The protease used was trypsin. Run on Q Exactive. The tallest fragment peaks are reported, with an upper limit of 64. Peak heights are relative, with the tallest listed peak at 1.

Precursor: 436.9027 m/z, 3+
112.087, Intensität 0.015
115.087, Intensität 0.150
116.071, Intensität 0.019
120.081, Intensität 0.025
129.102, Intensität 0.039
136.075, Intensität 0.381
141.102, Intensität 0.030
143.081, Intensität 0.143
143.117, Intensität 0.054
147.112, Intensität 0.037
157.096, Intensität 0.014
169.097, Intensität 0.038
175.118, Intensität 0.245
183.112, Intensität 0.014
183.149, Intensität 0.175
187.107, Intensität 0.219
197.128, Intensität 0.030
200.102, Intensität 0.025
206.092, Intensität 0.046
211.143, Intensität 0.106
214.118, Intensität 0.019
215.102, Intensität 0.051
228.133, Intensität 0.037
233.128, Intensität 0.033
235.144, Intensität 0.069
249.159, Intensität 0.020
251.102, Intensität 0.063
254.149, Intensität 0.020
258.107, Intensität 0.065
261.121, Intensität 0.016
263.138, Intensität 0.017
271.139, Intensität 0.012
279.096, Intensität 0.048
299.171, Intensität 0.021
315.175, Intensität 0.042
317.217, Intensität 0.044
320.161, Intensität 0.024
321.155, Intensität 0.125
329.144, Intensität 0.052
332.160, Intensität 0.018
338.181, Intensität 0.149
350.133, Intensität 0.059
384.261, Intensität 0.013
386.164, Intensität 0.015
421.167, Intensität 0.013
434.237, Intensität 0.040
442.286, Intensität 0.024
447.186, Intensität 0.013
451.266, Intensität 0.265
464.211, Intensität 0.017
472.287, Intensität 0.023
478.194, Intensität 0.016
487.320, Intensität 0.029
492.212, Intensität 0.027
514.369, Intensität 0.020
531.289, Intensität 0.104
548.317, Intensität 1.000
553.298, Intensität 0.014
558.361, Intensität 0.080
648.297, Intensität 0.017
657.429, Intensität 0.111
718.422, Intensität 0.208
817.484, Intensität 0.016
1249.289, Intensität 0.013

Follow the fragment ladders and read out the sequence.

From precursor m/z 436.9027 and charge 3+, the neutral mass comes to 1307.686 Da.

y ions in order from the C-terminus, measured from water plus a proton (19.018):
y1 175.118: +156.100 = R
y2 338.181: +163.063 = Y
y3 451.266: +113.085 = L/I
y4 548.317: +97.051 = P
y6 718.422: +170.105 = perhaps A + V, or G + L/I (order unknown)
y7 817.484: +99.062 = V
From the end of the y ladder to the whole peptide (MH+): 491.21 = a gap that this step does not resolve

b series (read from the N-terminus; start 1.007, a proton):
b2 143.081: +142.074 = a mass that would fit A + A
b3 214.118: +71.037 = A
b4 329.144: +115.026 = D
b5 492.212: +163.068 = Y
b ion 648.297: +156.085 = perhaps R, or G + V (order unknown)

From b 648.297, y 718.422 and the neutral mass: 57.02 = G
From b 648.297, y 548.317 and the neutral mass: 113.09 = L/I

Partial sequence: <gap 142.074>ADYVGLPLYR. L = Leu or Ile.

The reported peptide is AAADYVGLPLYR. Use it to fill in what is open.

- AA: calculated 142.074, observed 142.074
Its calculated mass is 1307.687 Da, and the precursor gives 1307.686.

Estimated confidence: almost certain
Peak annotations:
| m/z | ion |
|---|---|
| 112.087 | imm R-NH3 |
| 115.087 | a2 |
| 129.102 | VG-CO internal |
| 136.075 | imm Y |
| 143.081 | b2 |
| 157.096 | VG internal |
| 175.118 | y1 |
| 183.149 | LP-CO internal |
| 211.143 | LP internal |
| 214.118 | b3 |
| 235.144 | YV-CO internal |
| 251.102 | DY-CO internal |
| 258.107 | AAD internal |
| 263.138 | YV internal |
| 279.096 | DY internal |
| 320.161 | YVG internal |
| 321.155 | y2-NH3 |
| 329.144 | b4 |
| 338.181 | y2 |
| 350.133 | ADY internal |
| 421.167 | AADY internal |
| 434.237 | y3-NH3 |
| 451.266 | y3 |
| 464.211 | a5 |
| 492.212 | b5 |
| 531.289 | y4-NH3 |
| 548.317 | y4 |
| 648.297 | b7 |
| 718.422 | y6 |
| 817.484 | y7 |